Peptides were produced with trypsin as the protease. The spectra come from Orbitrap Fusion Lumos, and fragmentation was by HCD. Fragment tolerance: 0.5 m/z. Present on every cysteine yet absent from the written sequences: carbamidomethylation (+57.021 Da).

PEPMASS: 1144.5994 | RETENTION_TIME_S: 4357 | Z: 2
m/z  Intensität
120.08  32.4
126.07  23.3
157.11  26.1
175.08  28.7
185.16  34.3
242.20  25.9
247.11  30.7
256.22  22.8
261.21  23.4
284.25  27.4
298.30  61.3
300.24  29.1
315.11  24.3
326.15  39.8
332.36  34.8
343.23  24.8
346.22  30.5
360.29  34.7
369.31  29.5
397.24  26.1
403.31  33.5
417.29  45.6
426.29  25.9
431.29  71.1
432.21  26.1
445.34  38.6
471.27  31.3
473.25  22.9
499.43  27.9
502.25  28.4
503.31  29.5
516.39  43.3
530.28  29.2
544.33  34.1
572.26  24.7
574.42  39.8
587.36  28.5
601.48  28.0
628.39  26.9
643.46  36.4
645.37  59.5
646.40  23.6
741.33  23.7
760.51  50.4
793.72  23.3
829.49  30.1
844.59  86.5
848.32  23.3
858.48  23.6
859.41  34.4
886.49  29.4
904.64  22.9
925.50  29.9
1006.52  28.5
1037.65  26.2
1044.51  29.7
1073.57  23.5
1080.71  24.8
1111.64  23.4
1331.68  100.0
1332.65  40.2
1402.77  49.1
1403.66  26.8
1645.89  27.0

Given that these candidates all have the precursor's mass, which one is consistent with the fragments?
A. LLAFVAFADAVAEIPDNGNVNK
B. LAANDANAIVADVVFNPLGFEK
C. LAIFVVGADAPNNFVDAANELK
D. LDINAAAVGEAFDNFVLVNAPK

Answer: C
Per candidate, the matched b and y ions number 7 for A, 3 for B, 15 for C and 2 for D.

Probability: 99%
Fragment assignments: 120.08 imm(F), 157.11 a2, 185.16 b2, 242.20 y2-18, 298.30 b3, 417.29 a4, 445.34 b4, 503.31 y4, 516.39 a5, 544.33 b5, 574.42 y5, 628.39 y6-17, 643.46 b6, 645.37 y6, 646.40 y6 iso1, 760.51 y7, 858.48 a9, 859.41 y8, 886.49 b9, 1006.52 y9, 1331.68 y12, 1332.65 y12 iso1, 1402.77 y13, 1403.66 y13 iso1, 1645.89 y16